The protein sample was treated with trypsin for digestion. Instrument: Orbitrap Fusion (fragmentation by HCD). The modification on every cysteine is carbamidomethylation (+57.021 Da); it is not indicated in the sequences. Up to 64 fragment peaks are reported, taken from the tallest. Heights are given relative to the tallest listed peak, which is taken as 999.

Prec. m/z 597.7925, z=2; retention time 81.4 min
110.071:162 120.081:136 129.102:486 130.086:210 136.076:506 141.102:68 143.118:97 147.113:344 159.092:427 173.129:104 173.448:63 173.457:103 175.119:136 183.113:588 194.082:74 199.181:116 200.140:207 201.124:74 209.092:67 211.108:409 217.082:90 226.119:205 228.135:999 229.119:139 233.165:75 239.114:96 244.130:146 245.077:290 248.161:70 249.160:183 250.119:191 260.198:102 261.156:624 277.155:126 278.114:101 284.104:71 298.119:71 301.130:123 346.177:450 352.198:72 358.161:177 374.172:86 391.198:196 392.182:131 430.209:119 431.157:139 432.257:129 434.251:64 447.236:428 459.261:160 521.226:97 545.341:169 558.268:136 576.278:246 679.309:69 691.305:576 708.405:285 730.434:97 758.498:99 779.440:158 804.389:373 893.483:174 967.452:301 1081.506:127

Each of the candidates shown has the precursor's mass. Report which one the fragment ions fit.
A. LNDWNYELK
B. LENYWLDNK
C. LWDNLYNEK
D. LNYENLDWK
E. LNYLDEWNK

E
A count of matched b and y ions gives 5 for A, 3 for B, 2 for C, 6 for D and 10 for E.

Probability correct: 0.99
Peak identities: {"y1-H2O": 129.102, "y1-NH3": 130.086, "Y immonium": 136.076, "y1": 147.113, "W immonium": 159.092, "a2": 200.140, "internal LD-CO": 201.124, "b2-NH3": 211.108, "internal DE-CO": 217.082, "b2": 228.135, "internal LD": 229.119, "y2-NH3": 244.130, "internal DE": 245.077, "internal YL-CO": 249.160, "internal NY-CO": 250.119, "y2": 261.156, "internal YL": 277.155, "internal NY": 278.114, "internal WN": 301.130, "internal LDE": 358.161, "b3-NH3": 374.172, "b3": 391.198, "internal YLD": 392.182, "y3-NH3": 430.209, "internal DEW": 431.157, "y3": 447.236, "internal YLDE": 521.226, "y4-H2O": 558.268, "y4": 576.278, "y5": 691.305, "y6": 804.389, "y7": 967.452, "y8": 1081.506}